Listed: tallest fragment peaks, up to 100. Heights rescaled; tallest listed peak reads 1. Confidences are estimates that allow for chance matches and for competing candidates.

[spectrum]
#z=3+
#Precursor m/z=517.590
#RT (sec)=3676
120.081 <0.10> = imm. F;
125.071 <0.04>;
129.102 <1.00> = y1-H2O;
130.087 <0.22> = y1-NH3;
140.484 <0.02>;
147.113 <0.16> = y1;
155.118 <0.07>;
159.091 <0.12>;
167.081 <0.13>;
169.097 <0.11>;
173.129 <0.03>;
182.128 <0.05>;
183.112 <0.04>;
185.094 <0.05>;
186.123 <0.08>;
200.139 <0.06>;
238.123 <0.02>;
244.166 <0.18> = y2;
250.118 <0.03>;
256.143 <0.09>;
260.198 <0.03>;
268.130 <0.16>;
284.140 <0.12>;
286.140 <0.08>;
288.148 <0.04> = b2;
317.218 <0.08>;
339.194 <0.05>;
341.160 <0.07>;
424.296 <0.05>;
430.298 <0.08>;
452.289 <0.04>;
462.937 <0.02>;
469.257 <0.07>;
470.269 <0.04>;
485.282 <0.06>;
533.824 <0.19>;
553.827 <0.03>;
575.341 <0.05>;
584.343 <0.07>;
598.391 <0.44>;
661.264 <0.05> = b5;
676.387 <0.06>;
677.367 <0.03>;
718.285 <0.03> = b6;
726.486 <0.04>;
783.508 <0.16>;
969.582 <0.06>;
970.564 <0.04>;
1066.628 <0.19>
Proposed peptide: RMEEDGTFEVLPK, probability 90%
Explained intensity: 35%; Backbone bonds with an ion: 5 of 12; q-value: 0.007; Neutral mass: 1549.748 Da; Residues whose order the peaks leave open: R1-M2, E3-D5, T7-L11
Likely co-fragmented peptide: KAPSTPWGKPALGLK, charge 3, m/z 517.64; its peaks: b2 200.139, y2 260.198, y3 317.218, y6 598.391, y7 726.486, y8 783.508

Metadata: The study covers Streptococcus pneumoniae TIGR4 and Streptococcus pneumoniae D39. Sample conditions: strain: TIGR4; genotype: wild type; material: cell lysate; extract: size-exclusion fractions 4-5, >10 kDa, SDS-PAGE band. The proteins underwent trypsin digestion. MS used: Q Exactive HF.